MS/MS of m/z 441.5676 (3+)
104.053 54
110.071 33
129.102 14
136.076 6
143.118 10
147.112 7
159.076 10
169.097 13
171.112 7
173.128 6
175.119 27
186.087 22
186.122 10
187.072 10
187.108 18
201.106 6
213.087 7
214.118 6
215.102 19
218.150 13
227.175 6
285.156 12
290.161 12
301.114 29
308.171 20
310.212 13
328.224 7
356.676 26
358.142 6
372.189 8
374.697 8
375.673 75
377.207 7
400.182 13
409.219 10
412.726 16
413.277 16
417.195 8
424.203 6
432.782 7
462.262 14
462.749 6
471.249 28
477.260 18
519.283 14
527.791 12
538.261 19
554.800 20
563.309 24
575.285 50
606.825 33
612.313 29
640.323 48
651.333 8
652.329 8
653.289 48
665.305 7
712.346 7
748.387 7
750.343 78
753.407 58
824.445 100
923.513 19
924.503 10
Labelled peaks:
y1 175.119
y3 477.260
y4 640.323
y5 753.407
y5^2 377.207
y6 824.445
y6^2 412.726
y7 923.513
y7^2 462.262
y8^2 519.283
y9^2 554.800
y10^2 612.313
b2 215.102
b4 400.182
a2 187.108
a4 372.189
internal ANV 285.156
internal DAN 301.114
immonium Y 136.076
Leading candidate: VDANVALYC[+71.0371]KR
Conf.: 0.75
Could also be: none found
Neutral mass: 1321.681 Da

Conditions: The sample was prepared from Akkermansia muciniphila ATCC BAA-835. The proteins had been digested by trypsin. Which instrument and fragmentation? Orbitrap Exploris 480 and HCD.